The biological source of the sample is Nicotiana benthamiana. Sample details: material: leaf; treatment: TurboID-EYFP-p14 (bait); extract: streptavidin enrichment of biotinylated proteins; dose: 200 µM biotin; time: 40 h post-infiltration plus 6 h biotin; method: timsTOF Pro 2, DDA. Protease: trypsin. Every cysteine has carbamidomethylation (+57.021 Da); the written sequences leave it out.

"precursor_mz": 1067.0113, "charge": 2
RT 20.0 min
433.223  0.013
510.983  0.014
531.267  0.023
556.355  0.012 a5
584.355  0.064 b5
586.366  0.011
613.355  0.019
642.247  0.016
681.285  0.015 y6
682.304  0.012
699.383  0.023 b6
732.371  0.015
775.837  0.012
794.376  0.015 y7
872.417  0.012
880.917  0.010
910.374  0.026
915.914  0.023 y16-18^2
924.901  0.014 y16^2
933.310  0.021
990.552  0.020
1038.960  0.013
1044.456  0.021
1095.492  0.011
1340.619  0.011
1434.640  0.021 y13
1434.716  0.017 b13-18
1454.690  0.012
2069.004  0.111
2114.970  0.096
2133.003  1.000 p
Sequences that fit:
1) GKVWLDPNEGNEISM[Oxidation]ANSR (90%)
Mods: oxidation on M15
Precursor mass error: +5.8 ppm
Cleavages seen: 5 of 18
Precursor neutral mass: 2132.008 Da
Stretches of unproven order: G1-V3, W4-L5, P7-E12, S14-R19